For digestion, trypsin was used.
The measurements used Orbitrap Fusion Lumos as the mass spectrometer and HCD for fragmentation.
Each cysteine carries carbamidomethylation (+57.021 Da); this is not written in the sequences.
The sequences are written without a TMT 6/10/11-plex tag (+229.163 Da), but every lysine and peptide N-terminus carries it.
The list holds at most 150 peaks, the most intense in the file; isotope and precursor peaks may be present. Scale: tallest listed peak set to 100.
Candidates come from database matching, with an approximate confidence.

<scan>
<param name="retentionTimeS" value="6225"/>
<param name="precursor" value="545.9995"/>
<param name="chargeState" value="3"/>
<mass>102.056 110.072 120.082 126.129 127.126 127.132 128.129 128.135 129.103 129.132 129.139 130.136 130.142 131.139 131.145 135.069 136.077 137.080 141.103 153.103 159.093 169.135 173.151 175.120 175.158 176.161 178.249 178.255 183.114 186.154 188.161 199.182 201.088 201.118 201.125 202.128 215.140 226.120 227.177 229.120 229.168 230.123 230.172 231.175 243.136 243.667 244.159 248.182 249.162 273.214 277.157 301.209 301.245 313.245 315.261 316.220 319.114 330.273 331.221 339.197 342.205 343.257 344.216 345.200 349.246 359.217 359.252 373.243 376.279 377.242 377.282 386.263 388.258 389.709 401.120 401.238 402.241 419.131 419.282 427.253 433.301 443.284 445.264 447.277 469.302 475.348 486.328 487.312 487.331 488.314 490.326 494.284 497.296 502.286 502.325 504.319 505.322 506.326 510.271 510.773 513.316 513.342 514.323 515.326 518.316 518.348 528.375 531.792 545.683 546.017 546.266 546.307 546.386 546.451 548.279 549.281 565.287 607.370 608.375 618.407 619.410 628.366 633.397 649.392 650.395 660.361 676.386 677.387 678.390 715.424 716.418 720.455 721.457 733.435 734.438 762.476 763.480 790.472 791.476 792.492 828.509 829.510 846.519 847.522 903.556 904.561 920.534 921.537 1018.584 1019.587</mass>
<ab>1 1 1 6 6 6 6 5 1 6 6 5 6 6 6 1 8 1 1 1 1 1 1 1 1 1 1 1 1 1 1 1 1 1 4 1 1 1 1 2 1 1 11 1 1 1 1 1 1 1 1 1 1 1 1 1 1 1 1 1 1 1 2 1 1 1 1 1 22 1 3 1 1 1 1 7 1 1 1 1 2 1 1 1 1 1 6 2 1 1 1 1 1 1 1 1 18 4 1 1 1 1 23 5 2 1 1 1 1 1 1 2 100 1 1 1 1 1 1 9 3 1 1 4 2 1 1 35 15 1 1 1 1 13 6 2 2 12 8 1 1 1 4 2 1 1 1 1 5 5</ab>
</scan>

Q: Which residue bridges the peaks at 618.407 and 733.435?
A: Observed difference: 115.028. Matching residue: aspartate (D). Residue mass: 115.027.

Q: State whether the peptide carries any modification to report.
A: Yes, the peptide bears deamidation on Q9.

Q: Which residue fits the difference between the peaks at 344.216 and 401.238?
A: The residue matching the gap of 57.022 is glycine (G), residue mass 57.021.

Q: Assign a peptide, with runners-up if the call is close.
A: {"NGIYIIDLQ(deam)K": "very strong"}

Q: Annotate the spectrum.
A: b4 (677.39) | b3 (514.32) | y1 (376.28) | y2 (505.32) | b4 13C (678.39) | y4 (733.44) | b5 (790.47) | intact tag (230.17) | y3 (618.41) | Y immonium (136.08) | b5 13C (791.48) | b2 (401.24) | a3 (486.33) | reporter ion (131.15) | reporter ion (128.13) | reporter ion (129.14) | y4 13C (734.44) | reporter ion (129.13) | reporter ion (126.13) | reporter ion (130.14) | reporter ion (127.13) | reporter ion (131.14) | reporter ion (127.13) | reporter ion (130.14) | reporter ion (128.14) | b3 13C (515.33) | b7 13C (1019.59) | b7 (1018.58) | int(ID-CO) (201.13) | y2 13C (506.33) | a4 (649.39) | y5 (846.52) | y3 13C (619.41) | y1 13C (377.28) | int(ID) (229.12) | y5 13C (847.52) | a5 (762.48) | y2-H2O (487.31) | a4 13C (650.40) | b1 (344.22) | a5 13C (763.48) | int(IY-CO) (249.16) | y4-H2O (715.42) | b2 13C (402.24) | int(II-CO) (199.18) | int(IID) (342.21) | b6 (903.56) | a3 13C (487.33) | y2-H2O 13C (488.31) | b6 13C (904.56) | Y immonium 13C (137.08) | intact tag 13C (231.18) | a2 (373.24) | int(LQ(deam)-CO) (215.14) | int(II) (227.18) | y1-NH3 (359.25) | int(LQ(deam)) (243.14) | int(IY) (277.16) | int(ID-CO) 13C (202.13) | a1 (316.22) | int(ID) 13C (230.12) | b3-NH3 (497.30) | b4-NH3 (660.36) | y5-H2O (828.51) | y5-H2O 13C (829.51)

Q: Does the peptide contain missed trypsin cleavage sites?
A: Count: 0.

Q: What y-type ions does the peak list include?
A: y1, y2, y3, y4 and y5.

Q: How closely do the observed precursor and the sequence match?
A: The computed m/z is 545.9956; the error is therefore +7.2 ppm.